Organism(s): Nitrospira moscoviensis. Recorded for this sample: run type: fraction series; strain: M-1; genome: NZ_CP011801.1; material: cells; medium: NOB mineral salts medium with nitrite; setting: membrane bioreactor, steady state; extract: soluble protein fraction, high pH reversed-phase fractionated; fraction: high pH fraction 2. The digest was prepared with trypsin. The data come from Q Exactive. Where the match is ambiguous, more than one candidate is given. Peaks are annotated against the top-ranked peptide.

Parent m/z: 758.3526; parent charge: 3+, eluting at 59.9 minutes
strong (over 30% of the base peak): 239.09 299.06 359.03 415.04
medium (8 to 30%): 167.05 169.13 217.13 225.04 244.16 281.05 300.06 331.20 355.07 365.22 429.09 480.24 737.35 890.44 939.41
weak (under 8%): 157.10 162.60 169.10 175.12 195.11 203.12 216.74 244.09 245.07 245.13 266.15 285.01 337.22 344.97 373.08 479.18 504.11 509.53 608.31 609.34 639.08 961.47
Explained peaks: y2 +PK at 244.16 | y3 +S at 331.20 | y8 at 890.44 | b2 +IM at 245.13 | b6 at 609.34 | y3-H2O++ at 157.10 | a2 at 217.13
Top hit: IMPPAVDQESDEASTEELSPK [highly likely]
Calculated mass: 2272.0417 Da; Backbone bonds with an ion: 5 of 20; Protein: Arginine--tRNA ligase (argS, A0A0K2GGE3)